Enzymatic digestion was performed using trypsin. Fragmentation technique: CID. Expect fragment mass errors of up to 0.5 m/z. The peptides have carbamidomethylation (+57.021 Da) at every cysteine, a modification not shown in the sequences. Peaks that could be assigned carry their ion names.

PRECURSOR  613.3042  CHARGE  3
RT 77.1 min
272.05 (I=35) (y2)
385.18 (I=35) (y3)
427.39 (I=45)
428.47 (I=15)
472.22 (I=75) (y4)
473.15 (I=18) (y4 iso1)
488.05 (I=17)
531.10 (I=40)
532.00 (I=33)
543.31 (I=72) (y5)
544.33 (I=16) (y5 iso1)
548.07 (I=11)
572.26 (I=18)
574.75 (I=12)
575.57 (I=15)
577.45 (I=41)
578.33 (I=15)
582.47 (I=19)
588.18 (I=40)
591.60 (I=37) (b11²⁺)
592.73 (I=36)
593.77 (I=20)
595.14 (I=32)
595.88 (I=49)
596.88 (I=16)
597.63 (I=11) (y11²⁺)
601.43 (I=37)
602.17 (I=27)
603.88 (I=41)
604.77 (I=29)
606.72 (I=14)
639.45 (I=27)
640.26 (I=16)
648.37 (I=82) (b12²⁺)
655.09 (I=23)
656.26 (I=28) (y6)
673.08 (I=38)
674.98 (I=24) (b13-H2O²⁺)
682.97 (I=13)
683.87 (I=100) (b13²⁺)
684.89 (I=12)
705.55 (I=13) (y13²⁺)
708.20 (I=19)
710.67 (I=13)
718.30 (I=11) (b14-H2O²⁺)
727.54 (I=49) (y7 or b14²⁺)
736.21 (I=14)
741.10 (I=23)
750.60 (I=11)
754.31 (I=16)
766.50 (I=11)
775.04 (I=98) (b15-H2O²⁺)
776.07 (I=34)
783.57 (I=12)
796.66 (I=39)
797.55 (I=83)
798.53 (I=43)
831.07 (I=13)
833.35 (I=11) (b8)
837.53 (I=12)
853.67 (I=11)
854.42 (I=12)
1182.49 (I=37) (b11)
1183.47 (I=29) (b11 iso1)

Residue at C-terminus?
R = arginine.

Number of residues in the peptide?
The peptide is 17 residues long.

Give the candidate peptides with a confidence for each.
LESVSEMGYDALASIPR - 0.99

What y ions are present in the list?
y2, y3, y4, y5, y6, y11 and y13.

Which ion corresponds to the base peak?
At m/z 683.87: b13²⁺, corresponding to the first 13 residues (LESVSEMGYDALA), charge 2+.

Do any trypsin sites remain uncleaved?
No site was missed.